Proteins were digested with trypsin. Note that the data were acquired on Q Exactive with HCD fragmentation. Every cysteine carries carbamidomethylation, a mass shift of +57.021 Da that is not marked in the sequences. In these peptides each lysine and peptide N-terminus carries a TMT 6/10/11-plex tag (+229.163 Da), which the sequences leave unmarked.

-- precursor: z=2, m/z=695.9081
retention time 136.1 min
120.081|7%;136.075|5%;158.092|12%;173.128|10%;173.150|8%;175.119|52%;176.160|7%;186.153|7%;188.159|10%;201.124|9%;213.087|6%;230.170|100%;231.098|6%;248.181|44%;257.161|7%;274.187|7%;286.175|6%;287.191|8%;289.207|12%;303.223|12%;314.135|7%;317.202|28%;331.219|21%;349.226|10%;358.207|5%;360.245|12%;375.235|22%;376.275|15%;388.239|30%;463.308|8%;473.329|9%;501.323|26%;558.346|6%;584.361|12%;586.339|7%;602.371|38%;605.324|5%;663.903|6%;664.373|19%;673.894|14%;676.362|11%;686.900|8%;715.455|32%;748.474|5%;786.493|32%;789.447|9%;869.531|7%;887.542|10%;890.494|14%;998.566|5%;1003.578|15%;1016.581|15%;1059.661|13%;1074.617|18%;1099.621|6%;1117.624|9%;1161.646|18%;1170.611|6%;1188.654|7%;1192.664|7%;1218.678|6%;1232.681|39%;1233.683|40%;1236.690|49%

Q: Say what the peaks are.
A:
175.119  y1
274.187  y2
375.235  y3
605.324  y5
676.362  y6
789.447  y7
890.494  y8
1003.578  y9
1074.617  y10
317.202  b1
388.239  b2
501.323  b3
602.371  b4
715.455  b5
786.493  b6
887.542  b7
1016.581  b8
1117.624  b9
158.092  y1-17
257.161  y2-17
358.207  y3-17
584.361  b4-18
869.531  b7-18
998.566  b8-18
1099.621  b9-18
289.207  a1
360.245  a2
473.329  a3
686.900  parent-18^2
173.128  int. TV-28
201.124  int. TV
213.087  int. TE-18
231.098  int. TE
286.175  int. ALT
230.170  whole tag

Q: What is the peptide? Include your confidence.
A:
1. SALTLATETVR [99%]

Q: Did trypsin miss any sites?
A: Count: 0.

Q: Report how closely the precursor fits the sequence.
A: The theoretical m/z is 695.9088, which gives an error of -1.0 ppm.